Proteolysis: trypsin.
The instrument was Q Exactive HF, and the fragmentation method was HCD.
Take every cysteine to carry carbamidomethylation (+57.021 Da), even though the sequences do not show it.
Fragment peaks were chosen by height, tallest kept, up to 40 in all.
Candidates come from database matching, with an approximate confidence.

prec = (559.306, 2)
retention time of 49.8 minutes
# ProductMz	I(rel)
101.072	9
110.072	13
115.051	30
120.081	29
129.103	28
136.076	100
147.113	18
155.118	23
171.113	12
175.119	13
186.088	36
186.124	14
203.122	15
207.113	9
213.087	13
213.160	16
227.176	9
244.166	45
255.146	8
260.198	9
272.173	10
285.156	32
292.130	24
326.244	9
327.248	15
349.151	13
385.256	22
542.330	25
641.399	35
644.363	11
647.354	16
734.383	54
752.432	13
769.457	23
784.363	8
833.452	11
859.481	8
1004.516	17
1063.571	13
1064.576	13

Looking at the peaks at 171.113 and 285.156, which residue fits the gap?
The distance between the peaks is 114.043, which fits the residue mass of asparagine (N), 114.043.

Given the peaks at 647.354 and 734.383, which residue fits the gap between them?
That is a gap of 87.029, so it matches serine (S) (residue mass 87.032).

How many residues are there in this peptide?
It contains 10 residues.

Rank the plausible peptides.
LGNVSFDLPR (confident)

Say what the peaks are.
734.383 [y6] | 285.156 [b3] | 120.081 [Imm-F] | 385.256 [y3] | 1004.516 [y9] | 647.354 [y5] | 175.119 [y1] | 171.113 [b2] | 833.452 [y7] | 272.173 [y2] | 255.146 [y2-NH3]

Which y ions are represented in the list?
y1, y2, y3, y5, y6, y7 and y9.

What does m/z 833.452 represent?
The ion observed at m/z 833.452 is y7. It represents the last 7 residues (VSFDLPR), charge 1+.

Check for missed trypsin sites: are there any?
No missed cleavages.